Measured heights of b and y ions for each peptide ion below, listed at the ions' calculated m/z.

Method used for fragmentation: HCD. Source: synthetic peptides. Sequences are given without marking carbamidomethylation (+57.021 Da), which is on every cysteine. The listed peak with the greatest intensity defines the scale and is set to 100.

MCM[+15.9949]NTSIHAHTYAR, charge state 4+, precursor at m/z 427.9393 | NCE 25
175.119 6 (y1)
246.156 12 (y2)
255.637 9 (y4++)
285.812 8 (y7+++)
292.078 16 (b2)
323.507 2 (y8+++)
324.167 6 (y5++)
359.685 8 (y6++)
409.219 20 (y3)
428.215 100 (y7++)
439.114 2 (b3)
473.226 11 (y12+++)
484.757 28 (y8++)
510.267 26 (y4)
526.570 57 (y13+++)
528.273 55 (y9++)
553.157 9 (b4)
578.797 16 (y10++)
635.818 31 (y11++)
647.326 30 (y5)
709.336 2 (y12++)
718.363 27 (y6)
855.422 7 (y7)

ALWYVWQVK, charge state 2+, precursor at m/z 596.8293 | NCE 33
147.113 14 (y1)
185.128 22 (b2)
246.181 18 (y2)
371.208 22 (b3)
374.240 26 (y3)
504.769 2 (y7++)
534.271 5 (b4)
560.319 68 (y4)
561.311 13 (y8++)
633.340 1 (b5)
659.388 75 (y5)
819.419 1 (b6)
822.451 100 (y6)
1008.530 51 (y7)

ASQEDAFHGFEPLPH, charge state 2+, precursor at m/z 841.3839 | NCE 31
156.077 23 (y1)
253.130 100 (y2)
287.135 1 (b3)
366.214 2 (y3)
416.178 2 (b4)
463.266 12 (y4)
467.233 1 (y8++)
531.205 3 (b5)
576.285 1 (y10++)
592.309 1 (y5)
602.242 3 (b6)
610.254 2 (b11++)
633.799 1 (y11++)
658.781 2 (b12++)
715.323 1 (b13++)
739.377 1 (y6)
749.310 2 (b7)
762.349 1 (y13++)
796.399 9 (y7)
805.865 2 (y14++)
886.369 10 (b8)
933.458 9 (y8)
943.390 4 (b9)
1080.526 4 (y9)
1090.459 7 (b10)
1151.563 3 (y10)
1219.501 18 (b11)
1266.590 3 (y11)
1316.554 4 (b12)
1395.633 3 (y12)
1429.638 22 (b13)

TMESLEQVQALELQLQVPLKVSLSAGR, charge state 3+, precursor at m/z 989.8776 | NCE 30
175.119 5 (y1)
232.140 3 (y2)
233.095 37 (b2)
303.178 4 (y3)
362.138 20 (b3)
390.210 8 (y4)
449.170 14 (b4)
503.294 4 (y5)
514.317 16 (y10++)
562.254 11 (b5)
563.851 6 (y11++)
590.326 22 (y6)
627.880 3 (y12++)
684.422 10 (y13++)
689.394 18 (y7)
691.297 10 (b6)
748.451 7 (y14++)
804.993 14 (y15++)
819.355 9 (b7)
869.515 23 (y16++)
918.424 13 (b8)
926.057 29 (y17++)
930.573 1 (y9)
961.575 37 (y18++)
1025.605 61 (y19++)
1027.626 100 (y10)
1075.139 38 (y20++)
1117.519 4 (b10)
1126.694 22 (y11)
1139.168 32 (y21++)
1203.689 41 (y22++)
1254.753 25 (y12)
1260.231 13 (y23++)
1303.747 16 (y24++)
1367.837 15 (y13)
1368.269 11 (y25++)
1495.896 11 (y14)
1608.979 6 (y15)
1738.022 4 (y16)

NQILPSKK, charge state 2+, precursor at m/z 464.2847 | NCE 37
147.113 25 (y1)
243.109 61 (b2)
275.208 17 (y2)
286.692 2 (y5++)
356.193 18 (b3)
362.240 10 (y3)
459.293 100 (y4)
572.377 46 (y5)
685.461 26 (y6)
813.519 1 (y7)